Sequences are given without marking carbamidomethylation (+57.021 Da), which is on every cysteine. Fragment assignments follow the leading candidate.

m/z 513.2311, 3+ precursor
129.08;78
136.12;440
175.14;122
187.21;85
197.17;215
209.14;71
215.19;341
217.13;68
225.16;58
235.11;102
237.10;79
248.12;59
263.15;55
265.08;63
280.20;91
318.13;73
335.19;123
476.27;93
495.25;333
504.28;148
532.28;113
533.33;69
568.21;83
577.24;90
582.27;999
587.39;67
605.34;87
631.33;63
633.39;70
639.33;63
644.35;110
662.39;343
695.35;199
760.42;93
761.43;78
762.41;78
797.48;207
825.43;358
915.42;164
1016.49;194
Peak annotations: 175.14 y1 +R, 335.19 y2 +C, 495.25 y3 +C, 248.12 y3++, 582.27 y4 +S, 695.35 y5 +L, 915.42 y7 +GY, 1016.49 y8 +T, 577.24 y9++ +H, 318.13 y2-NH3, 568.21 y9-H2O++, 639.33 y11-H2O++, 225.16 b2-H2O, 504.28 b5-H2O, 605.34 b6-H2O, 662.39 b7-H2O, 825.43 b8-H2O, 215.19 a2, 136.12 Imm-Y
Peptide candidates: {"ELAAHTGYLSCCR": 0.99}
Modifications: only the fixed ones
Molecular formula: C63H100N20O21S2
Calculated mass: 1536.6813 Da
Cleavages seen: 8 of 12
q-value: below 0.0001
Species: Prymnesium parvum
Order not shown by the fragments: E1-A4, G7-Y8

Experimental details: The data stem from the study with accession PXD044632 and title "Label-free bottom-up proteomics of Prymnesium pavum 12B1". The sample was prepared from Prymnesium parvum. Conditions of this sample: strain: 12B1; material: lyophilized cell pellet; extract: tryptic peptides (urea/SDS lysate). Protease used: trypsin. MS2 spectra: HCD, acquired on Orbitrap Fusion. Fragment tolerance: 0.5 m/z.